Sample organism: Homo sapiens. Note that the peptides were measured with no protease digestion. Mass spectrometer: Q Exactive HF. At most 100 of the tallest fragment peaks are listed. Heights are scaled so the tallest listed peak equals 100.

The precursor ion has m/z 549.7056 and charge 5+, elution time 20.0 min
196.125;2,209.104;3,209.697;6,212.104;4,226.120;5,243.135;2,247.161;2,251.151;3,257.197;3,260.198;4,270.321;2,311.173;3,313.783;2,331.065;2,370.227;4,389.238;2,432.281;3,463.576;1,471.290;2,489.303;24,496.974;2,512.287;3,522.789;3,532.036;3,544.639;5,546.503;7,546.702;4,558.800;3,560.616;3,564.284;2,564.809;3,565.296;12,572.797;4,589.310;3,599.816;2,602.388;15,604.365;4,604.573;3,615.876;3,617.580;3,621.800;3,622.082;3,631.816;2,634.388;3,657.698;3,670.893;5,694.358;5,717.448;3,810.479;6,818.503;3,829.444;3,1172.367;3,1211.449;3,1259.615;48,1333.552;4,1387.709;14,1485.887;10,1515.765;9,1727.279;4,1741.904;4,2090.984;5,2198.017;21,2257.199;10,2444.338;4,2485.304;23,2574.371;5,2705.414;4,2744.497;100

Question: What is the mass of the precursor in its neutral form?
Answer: Neutral mass: 2743.492 Da; formula: (m/z − 1.00728) × 5.

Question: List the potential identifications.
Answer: HRRDQKWHDKQYKKAHLGTALK
Confidence: 0.99

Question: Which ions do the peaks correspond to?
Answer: 260.198 -> y2 +LK, 432.281 -> y4 +TA, 489.303 -> y5 +G, 602.388 -> y6 +L, 370.227 -> y7++ +H, 810.479 -> y8 +A, 1485.887 -> y13, 565.296 -> b4, 572.797 -> b8++, 1259.615 -> b9 +D, 1387.709 -> b10 +K, 694.358 -> b10++, 1515.765 -> b11 +Q, 2485.304 -> b20, 471.290 -> y5-H2O, 670.893 -> y12-NH3++, 564.284 -> b8-NH3++, 621.800 -> b9-NH3++, 2744.497 -> parent, 209.104 -> int AH, 251.151 -> int HL, 257.197 -> int KK

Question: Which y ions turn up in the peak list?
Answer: y2, y4, y5, y6, y7, y8 and y13.